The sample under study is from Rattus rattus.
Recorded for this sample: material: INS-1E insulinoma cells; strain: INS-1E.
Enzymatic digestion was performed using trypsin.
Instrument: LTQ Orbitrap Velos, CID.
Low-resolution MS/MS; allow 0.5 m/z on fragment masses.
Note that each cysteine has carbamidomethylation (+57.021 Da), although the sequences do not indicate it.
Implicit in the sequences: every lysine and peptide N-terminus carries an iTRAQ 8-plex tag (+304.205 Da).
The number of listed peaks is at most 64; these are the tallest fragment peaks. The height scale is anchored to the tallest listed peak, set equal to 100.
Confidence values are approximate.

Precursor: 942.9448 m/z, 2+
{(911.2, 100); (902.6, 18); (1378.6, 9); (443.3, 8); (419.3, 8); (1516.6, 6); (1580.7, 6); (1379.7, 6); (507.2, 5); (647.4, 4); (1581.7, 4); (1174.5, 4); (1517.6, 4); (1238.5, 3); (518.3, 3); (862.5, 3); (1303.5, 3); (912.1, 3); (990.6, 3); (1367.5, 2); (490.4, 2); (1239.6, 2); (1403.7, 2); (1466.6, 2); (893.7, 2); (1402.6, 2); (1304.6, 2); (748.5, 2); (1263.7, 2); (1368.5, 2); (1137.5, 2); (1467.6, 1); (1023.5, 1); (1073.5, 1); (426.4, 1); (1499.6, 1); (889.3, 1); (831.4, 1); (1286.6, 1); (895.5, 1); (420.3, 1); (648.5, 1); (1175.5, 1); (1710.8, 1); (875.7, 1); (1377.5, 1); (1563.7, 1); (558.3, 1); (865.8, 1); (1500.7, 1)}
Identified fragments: 507.2 [y4]; 1238.5 [y10]; 1367.5 [y11 +E]; 1466.6 [y12 +V]; 419.3 [b1 +N]; 518.3 [b2 +V]; 647.4 [b3 +E]; 862.5 [b5 +TN]; 990.6 [b6 +Q]; 1378.6 [b9 +CLD]; 1710.8 [b12 +NM[+15.9949]A]; 490.4 [a2]; 420.3 [b1 iso1]; 648.5 [b3 iso1]; 1239.6 [y10 iso1]; 1368.5 [y11 iso1]; 1379.7 [b9 iso1]; 1467.6 [y12 iso1]
Top candidate: NVETNQCLDNM[+15.9949]AR
Match confidence: near certain
Runners-up: n/a
Formula: C67[13C]7H125N24[15N]O28S2; Calculated mass: 1883.8773 Da; Mass error: -1.2 ppm; Matched intensity: 25%; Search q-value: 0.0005; From protein: Polypeptide N-acetylgalactosaminyltransferase 1 (Galnt1, Q10473); Protein positions: 436-448; Precursor neutral mass: 1883.875 Da